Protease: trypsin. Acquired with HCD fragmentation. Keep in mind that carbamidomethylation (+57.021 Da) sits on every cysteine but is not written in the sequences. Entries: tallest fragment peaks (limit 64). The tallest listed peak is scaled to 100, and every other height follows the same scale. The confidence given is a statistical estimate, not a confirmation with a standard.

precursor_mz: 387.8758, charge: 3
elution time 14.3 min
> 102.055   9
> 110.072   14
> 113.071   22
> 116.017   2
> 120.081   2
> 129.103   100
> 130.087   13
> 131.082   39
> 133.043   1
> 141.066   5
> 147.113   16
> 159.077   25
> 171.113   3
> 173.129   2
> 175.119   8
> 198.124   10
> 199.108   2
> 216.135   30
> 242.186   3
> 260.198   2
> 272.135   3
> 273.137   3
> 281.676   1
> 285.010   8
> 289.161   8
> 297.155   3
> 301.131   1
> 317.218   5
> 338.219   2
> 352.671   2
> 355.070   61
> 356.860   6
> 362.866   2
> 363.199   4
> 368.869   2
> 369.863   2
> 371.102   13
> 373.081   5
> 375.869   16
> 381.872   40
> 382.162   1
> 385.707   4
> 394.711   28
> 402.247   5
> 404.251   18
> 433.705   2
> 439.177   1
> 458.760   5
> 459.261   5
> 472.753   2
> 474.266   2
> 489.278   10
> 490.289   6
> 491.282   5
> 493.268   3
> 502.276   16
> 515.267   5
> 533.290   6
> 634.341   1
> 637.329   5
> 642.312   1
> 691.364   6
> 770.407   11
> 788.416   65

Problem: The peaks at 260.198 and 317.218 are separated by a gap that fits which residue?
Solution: They sit 57.020 apart, and that matches glycine (G) (residue mass 57.021).

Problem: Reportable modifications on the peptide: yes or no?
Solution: No, none.

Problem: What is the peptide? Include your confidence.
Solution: GTSKPGTESGLK
Assignment confidence: 99%

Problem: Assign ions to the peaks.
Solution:
102.055 Imm-E
129.103 y1-H2O+
130.087 y1-NH3+
131.082 a2+
141.066 b2-H2O+
147.113 y1+
159.077 b2+
171.113 internal GL
198.124 internal SK-H2O
216.135 internal SK
242.186 y2-H2O+
260.198 y2+
317.218 y3+
368.869 y11+++
381.872 precursor-H2O+++
385.707 y8-H2O++
394.711 y8++
404.251 y4+
458.760 y9++
459.261 y9++ isotope
493.268 y10-H2O++
502.276 y10++
533.290 y5+
634.341 y6+
691.364 y7+
770.407 y8-H2O+
788.416 y8+